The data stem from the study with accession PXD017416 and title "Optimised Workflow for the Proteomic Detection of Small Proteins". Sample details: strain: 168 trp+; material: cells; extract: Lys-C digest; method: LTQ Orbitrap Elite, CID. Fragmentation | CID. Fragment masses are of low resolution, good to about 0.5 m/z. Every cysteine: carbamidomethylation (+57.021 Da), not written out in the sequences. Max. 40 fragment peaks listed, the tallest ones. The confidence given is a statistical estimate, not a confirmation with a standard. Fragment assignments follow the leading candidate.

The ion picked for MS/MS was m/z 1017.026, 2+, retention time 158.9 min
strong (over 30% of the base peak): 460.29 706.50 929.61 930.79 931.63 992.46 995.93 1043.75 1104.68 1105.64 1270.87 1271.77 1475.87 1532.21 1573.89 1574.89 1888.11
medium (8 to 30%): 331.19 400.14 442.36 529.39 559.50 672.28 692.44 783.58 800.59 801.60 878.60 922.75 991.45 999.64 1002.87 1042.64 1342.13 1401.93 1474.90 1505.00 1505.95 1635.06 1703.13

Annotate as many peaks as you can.
y3 +LAK at 331.19, y4 +E at 460.29, y5 +V at 559.50, y7 +QL at 800.59, y8 +E at 929.61, y9 +I at 1042.64, y11 +DL at 1270.87, y12 +A at 1342.13, y13 +Y at 1505.00, b4 at 400.14, b5 +E at 529.39, b6 +Y at 692.44, b8 +AD at 878.60, b9 +L at 991.45, b10 +I at 1104.68, b13 +EQL at 1474.90, b14 +V at 1573.89, b15 +E at 1703.13, y4-H2O at 442.36, y7-NH3 at 783.58, b10 13C at 1105.64, y11 13C at 1271.77

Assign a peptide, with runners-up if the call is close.
(carb)-EAGVEYADLIEQLVELAK
Conf.: probable

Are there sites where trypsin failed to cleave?
None were missed.

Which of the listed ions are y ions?
y3, y4, y5, y7, y8, y9, y11, y12 and y13.